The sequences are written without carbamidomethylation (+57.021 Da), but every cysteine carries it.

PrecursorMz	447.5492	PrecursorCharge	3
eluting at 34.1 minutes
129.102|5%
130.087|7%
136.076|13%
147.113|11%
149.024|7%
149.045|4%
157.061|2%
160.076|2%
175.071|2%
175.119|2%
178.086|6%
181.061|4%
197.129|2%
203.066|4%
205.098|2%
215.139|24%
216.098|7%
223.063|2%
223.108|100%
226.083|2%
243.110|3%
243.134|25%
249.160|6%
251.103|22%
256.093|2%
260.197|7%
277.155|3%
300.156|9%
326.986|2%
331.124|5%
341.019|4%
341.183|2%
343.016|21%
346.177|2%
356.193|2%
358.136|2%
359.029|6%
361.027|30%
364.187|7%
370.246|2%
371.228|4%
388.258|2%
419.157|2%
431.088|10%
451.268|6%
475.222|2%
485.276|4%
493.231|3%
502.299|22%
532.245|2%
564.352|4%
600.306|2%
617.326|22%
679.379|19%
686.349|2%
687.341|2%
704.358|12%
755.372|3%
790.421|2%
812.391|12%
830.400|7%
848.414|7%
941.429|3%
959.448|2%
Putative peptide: SYLEGSSDNQLK
Reliability: 99%
Other possibilities: none in contention
Calculated mass: 1339.6256 Da; Precursor error: +0.1 ppm; Share of listed intensity explained: 67%; From protein: Probable ATP-dependent RNA helicase DDX20 (DDX20, Q9UHI6); Location: 672-683; Order not shown by the fragments: S1-Y2, G5-S6
Explained peaks: y1 at 147.113 | y2 at 260.197 | y3 at 388.258 | y4 at 502.299 | y5 at 617.326 | y6 at 704.358 | y8 at 848.414 | b2 at 251.103 | b3 at 364.187 | b4 at 493.231 | y1-H2O at 129.102 | y1-NH3 at 130.087 | y3-H2O at 370.246 | y3-NH3 at 371.228 | y4-NH3 at 485.276 | y5-NH3 at 600.306 | y6-H2O at 686.349 | y8-H2O at 830.400 | y9-H2O at 959.448 | b3-H2O at 346.177 | b4-H2O at 475.222 | b5-H2O at 532.245 | a2 at 223.108 | int SS-H2O at 157.061 | int SS at 175.071 | int SD at 203.066 | int LE-CO at 215.139 | int NQ at 243.110 | int LE at 243.134 | int YL-CO at 249.160 | int YL at 277.155 | int LEG at 300.156 | int NQL at 356.193 | int DNQ at 358.136 | imm(Y) at 136.076

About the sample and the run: In terms of species, the sample is from Homo sapiens. Enzyme: trypsin. Fragmentation mode: HCD.